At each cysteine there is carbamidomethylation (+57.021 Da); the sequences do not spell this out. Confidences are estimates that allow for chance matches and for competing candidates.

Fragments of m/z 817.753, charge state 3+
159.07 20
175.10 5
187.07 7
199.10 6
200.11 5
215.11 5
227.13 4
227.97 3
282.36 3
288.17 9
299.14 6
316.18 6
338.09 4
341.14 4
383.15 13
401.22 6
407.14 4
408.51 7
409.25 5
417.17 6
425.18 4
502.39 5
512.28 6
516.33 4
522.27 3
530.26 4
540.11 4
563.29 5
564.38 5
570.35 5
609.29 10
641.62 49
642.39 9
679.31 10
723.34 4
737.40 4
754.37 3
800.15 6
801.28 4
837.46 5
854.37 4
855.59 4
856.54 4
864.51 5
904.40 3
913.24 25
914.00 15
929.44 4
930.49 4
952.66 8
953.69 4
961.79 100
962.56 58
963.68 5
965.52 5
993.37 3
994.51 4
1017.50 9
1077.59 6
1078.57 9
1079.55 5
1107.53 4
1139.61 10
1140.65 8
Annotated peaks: 159.07 Imm-W; 175.10 y1; 187.07 a2; 215.11 b2; 383.15 b3-H2O; 401.22 b3; 417.17 y3; 512.28 b4-H2O; 516.33 y4; 530.26 b4; 609.29 b5-H2O or y16^3+; 641.62 y17^3+; 679.31 y5; 864.51 y15^2+; 913.24 y16^2+; 929.44 y7; 961.79 y17^2+; 1139.61 y9; 1140.65 y9 13C
Peptide matches:
* LTWEPPEFD[Dehydrated]GGTPILHYVLER - toss-up
* LTWEPPEFDGGT[Dehydrated]PILHYVLER - long shot
* LTWEPPE[Dehydrated]FDGGTPILHYVLER - long shot
Protein's organism: Homo sapiens
Observed mass: 2450.237 Da

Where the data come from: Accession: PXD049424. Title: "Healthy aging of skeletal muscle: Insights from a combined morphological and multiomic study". Organism of origin: Homo sapiens. Sample details: material: skeletal muscle biopsy; clinical group: healthy (no neuromuscular disorder); extract: whole tissue protein lysate, tryptic digest. Digestion enzyme: trypsin. Peptides were fragmented with HCD and the spectra were recorded on Orbitrap Fusion Lumos. MS2 resolution: low (0.5 m/z tolerance).